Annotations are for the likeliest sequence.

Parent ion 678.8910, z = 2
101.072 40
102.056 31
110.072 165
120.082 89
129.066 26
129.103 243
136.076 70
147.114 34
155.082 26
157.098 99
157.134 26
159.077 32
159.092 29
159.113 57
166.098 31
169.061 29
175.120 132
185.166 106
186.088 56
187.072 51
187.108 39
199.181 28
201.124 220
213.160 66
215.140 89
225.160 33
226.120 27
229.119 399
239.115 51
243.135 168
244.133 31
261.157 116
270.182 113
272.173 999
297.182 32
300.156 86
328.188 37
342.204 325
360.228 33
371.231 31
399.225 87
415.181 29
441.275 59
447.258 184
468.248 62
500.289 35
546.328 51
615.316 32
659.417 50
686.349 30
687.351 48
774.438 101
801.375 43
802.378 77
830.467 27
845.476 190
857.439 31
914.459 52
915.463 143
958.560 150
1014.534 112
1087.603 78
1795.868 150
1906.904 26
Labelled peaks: {"147.114": "y1", "261.157": "y2", "360.228": "y3", "447.258": "y4", "546.328": "y5", "659.417": "y6", "774.438": "y7", "845.476": "y8", "958.560": "y9", "1087.603": "y10", "157.098": "b2", "270.182": "b3", "399.225": "b4", "244.133": "y2-NH3", "129.103": "a2", "371.231": "a4", "300.156": "int. LAD", "328.188": "int. DLV", "342.204": "int. VLE", "102.056": "immonium E"}
Match: GVLELADLVSVNK
Certainty: 0.99
Elemental formula: C60H105N15O20
Precursor error: +1.0 ppm
Backbone bonds with an ion: 11 of 12
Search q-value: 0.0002
Protein's organism: Streptomyces rimosus

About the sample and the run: Sample: Streptomyces rimosus subsp. rimosus. Conditions of this sample: material: cells. Cleavage enzyme: trypsin. The mass spectrometer was Q Exactive HF. Fragments with a clear isotope pattern were recalculated as singly charged ions.